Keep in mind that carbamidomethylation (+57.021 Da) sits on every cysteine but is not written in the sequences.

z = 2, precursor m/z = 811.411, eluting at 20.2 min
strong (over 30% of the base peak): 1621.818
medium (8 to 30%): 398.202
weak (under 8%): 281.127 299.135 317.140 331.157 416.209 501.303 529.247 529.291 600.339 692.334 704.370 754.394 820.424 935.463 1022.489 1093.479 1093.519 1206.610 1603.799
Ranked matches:
1. NTTVIASDKPAAYDR | confident
Modified residues: none | Monoisotopic mass: 1620.8107 Da | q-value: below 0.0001 | Protein match: RNA polymerase sigma factor RpoD (rpoD, P52324) | Neutral mass: 1620.807 Da | Cleavage: one end was not made by the enzyme | Residues the ladder does not order: P10-R15
Ions assigned:
| m/z | ion |
|---|---|
| 299.135 | b3-H2O |
| 317.140 | b3 |
| 398.202 | b4-H2O |
| 416.209 | b4 |
| 501.303 | a5 |
| 529.291 | b5 |
| 600.339 | b6 |
| 692.334 | y6 |
| 754.394 | y14 2+ |
| 820.424 | y7 |
| 935.463 | y8 |
| 1022.489 | y9 |
| 1093.519 | y10 |
| 1206.610 | y11 |
| 1621.818 | p |

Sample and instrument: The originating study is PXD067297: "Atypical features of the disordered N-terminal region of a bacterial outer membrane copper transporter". Material from Caulobacter vibrioides NA1000 was analysed. Conditions of this sample: strain: NA1000; medium: PYE. The peptides result from digestion with trypsin. The measurements were made on timsTOF Pro.